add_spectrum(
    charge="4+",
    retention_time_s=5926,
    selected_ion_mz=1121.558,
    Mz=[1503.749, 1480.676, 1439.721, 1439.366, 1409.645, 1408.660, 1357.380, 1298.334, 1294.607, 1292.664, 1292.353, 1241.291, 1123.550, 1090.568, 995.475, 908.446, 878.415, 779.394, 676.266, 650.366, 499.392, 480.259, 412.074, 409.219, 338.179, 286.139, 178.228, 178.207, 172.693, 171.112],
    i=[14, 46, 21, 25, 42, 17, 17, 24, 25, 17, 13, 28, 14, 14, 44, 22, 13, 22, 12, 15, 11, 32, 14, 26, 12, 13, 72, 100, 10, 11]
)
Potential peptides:
#1 AVDC[Carbamidomethyl]FTAALSVRPNDYLLWNK[GG]LGATLANGNQSEEAVAAYR | fairly high, 90%
Modified residues: carbamidomethylation on C4 and a diglycine remnant of ubiquitin on K21 | Calculated monoisotopic mass: 4482.2026 Da | Intensity explained: 35% | Cleavages seen: 12 of 39 | Neutral mass: 4482.203 Da
Assigned peaks: y2 +YR 338.179, y3 +A 409.219, y4 +A 480.259, y6 +AV 650.366, y7 +E 779.394, y8 +E 908.446, y9 +S 995.475, y10 +Q 1123.550, y12 +GN 1294.607, y13 +N 1408.660, b2 +AV 171.112, b3 +D 286.139, b6-H2O 676.266

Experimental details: The sample was taken from Homo sapiens. Experimental condition: strain: HEK293T; material: cells; genotype: mysterin RING finger mutant (H4014N) overexpression; extract: K-ε-GG ubiquitin remnant peptide enrichment. Cleavage enzyme: trypsin. Spectra were recorded on Orbitrap Fusion Lumos using HCD fragmentation.